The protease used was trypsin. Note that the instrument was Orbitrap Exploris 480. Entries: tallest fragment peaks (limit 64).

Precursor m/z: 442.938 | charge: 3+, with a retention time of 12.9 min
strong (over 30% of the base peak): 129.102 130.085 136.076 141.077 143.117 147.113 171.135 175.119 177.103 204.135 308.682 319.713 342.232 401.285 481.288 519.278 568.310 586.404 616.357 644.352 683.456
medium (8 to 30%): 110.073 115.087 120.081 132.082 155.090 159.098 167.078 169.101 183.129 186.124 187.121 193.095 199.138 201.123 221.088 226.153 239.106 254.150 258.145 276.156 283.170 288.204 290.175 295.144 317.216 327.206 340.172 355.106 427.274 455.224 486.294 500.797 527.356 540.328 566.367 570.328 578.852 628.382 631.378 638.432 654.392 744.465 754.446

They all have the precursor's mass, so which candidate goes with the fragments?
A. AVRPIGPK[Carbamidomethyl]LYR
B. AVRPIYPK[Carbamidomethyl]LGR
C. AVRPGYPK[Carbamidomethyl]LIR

AVRPGYPK[Carbamidomethyl]LIR, option C. Counting the matched b and y ions gives 4 for A, 4 for B and 11 for C.

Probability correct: 90%
Annotated peaks: 175.119: y1 | 288.204: y2 | 401.285: y3 | 586.404: y4 | 683.456: y5 | 342.232: y5++ | 500.797: y8++ | 578.852: y9++ | 628.382: y10++ | 481.288: b5 | 644.352: b6 | 143.117: a2 | 616.357: a6 | 136.076: imm. Y